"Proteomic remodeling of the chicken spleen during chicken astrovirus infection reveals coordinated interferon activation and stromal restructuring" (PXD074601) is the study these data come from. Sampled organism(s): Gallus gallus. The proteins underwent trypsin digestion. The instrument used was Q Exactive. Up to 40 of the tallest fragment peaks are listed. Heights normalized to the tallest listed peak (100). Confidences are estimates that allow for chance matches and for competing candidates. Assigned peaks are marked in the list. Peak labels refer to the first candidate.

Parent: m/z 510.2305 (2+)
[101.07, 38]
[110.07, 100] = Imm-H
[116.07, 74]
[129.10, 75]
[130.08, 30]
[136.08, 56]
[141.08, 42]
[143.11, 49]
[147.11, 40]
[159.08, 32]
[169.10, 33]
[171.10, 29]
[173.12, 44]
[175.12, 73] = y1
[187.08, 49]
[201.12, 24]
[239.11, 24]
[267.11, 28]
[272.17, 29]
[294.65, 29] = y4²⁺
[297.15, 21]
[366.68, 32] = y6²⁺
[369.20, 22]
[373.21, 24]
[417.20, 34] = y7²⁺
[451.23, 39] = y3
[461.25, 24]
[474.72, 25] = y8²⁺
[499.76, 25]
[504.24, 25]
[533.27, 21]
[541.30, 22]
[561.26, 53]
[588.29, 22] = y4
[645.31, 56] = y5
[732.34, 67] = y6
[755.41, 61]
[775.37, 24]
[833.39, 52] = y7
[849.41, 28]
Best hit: ADTSGHFER (prob. 0.99)
Chemical formula: C42H62N14O16
Theoretical neutral mass: 1018.4468 Da
Precursor mass error: -0.4 ppm
Explained intensity: 34%
Backbone bonds with an ion: 7 of 8
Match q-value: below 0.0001